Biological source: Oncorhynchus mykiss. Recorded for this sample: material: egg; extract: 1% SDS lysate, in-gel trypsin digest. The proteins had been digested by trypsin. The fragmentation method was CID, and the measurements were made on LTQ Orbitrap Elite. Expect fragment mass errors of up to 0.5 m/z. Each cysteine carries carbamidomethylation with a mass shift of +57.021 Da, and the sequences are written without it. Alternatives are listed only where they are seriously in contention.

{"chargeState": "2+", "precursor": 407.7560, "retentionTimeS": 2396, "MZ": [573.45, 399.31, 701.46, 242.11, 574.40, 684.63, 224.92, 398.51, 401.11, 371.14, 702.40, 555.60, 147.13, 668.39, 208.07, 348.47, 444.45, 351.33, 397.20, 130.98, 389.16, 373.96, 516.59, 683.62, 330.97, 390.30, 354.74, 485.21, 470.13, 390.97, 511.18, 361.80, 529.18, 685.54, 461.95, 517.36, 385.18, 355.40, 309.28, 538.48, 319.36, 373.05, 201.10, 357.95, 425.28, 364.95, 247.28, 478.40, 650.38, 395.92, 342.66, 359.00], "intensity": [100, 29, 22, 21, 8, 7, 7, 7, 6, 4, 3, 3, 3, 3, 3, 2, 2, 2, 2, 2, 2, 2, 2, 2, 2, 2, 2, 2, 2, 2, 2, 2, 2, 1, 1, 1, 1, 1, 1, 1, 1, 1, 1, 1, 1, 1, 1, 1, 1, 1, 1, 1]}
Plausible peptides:
  IQEALLK | near certain
Mods: none
Calculated monoisotopic mass: 813.4960 Da
Share of listed intensity explained: 60%
Cleavages seen: 4 of 6
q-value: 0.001
Cleavage: one end was not made by the enzyme
Order not shown by the fragments: A4-L6
Fragment annotation: 147.13 [y1+] | 242.11 [b2+] | 351.33 [y6++] | 371.14 [b3+] | 444.45 [y4+] | 573.45 [y5+] | 574.40 [y5+ iso1] | 668.39 [b6+] | 701.46 [y6+] | 702.40 [y6+ iso1]